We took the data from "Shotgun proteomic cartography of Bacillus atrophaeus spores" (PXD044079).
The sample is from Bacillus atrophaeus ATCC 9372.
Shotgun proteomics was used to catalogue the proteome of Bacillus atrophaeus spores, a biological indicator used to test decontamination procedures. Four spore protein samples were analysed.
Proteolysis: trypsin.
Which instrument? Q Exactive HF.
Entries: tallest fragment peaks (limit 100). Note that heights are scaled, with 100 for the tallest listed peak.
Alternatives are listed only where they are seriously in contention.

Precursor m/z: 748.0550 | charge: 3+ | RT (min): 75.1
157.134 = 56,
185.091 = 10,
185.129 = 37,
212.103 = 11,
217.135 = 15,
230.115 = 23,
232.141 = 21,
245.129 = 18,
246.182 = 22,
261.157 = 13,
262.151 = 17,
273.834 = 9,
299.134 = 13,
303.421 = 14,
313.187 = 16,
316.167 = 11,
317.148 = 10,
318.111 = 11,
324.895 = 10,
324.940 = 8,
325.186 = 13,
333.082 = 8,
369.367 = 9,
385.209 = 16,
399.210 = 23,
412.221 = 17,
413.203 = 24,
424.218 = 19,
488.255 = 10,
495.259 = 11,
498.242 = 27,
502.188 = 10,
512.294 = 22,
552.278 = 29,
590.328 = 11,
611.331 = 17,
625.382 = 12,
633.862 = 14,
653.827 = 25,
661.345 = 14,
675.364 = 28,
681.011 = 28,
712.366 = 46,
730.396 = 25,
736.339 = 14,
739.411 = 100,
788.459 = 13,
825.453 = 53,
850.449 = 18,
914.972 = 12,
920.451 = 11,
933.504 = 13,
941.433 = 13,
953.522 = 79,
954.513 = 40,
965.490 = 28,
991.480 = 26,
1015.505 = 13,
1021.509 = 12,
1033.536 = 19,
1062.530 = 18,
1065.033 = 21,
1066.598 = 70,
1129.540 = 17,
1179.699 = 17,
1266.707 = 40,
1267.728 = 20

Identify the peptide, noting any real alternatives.
IAQTETDKLLNM[+15.9949]ENLLHSR
Assignment confidence: 0.99

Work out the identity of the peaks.
y2 (262.151) | y3 (399.210) | y4 (512.294) | y5 (625.382) | y8 (1015.505) | y9 (1129.540) | y14++ (850.449) | y15++ (914.972) | y16++ (965.490) | y18++ (1065.033) | b2 (185.129) | b3 (313.187) | a2 (157.134) | internal-LLNM[+15.9949] (488.255)

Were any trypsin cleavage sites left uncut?
1 missed: after K8.